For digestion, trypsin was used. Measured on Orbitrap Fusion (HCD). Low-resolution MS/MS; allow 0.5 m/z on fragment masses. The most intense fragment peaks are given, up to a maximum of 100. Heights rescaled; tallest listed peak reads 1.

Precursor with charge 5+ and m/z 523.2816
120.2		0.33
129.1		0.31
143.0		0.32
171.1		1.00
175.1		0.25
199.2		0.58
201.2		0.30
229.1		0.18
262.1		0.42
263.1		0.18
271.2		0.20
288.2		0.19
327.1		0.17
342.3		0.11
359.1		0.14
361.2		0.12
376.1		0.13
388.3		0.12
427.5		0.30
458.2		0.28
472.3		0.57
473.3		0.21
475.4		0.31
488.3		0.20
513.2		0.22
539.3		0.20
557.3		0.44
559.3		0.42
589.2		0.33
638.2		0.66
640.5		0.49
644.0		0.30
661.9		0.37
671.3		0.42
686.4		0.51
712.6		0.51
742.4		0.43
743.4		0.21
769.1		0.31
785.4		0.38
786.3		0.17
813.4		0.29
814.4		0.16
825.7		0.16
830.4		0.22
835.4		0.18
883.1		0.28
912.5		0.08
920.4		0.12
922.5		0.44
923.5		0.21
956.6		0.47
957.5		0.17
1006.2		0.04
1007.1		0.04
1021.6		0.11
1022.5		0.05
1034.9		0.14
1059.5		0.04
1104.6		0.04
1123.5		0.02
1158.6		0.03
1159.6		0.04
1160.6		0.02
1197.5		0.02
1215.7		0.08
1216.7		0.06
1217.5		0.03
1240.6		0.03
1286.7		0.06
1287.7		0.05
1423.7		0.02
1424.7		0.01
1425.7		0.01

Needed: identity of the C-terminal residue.
Residue: lysine (K).

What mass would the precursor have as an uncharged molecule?
Evaluating 5 × (m/z − 1.00728) gives 2611.372 Da.

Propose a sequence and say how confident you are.
VVMTNGVFDILHAGHVSYLANARK
Confidence: confident, 99%

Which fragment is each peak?
120.2,imm(F)
129.1,y1-H2O
171.1,a2
199.2,b2
475.4,y13+++
488.3,y4
513.2,y14+++
559.3,y5
589.2,y16+++
638.2,y17+++
644.0,y12++
671.3,y18+++
712.6,y13++
769.1,y14++
825.7,y15++
830.4,b8-H2O
835.4,y7
883.1,y16++
922.5,y8
923.5,y8 13C
956.6,y17++
1006.2,y18++
1021.6,y9
1022.5,y9 13C
1034.9,y19++
1059.5,b10-NH3
1158.6,y10
1215.7,y11
1216.7,y11 13C
1286.7,y12
1287.7,y12 13C
1423.7,y13
1424.7,y13 13C

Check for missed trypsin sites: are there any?
1 skipped, after R23.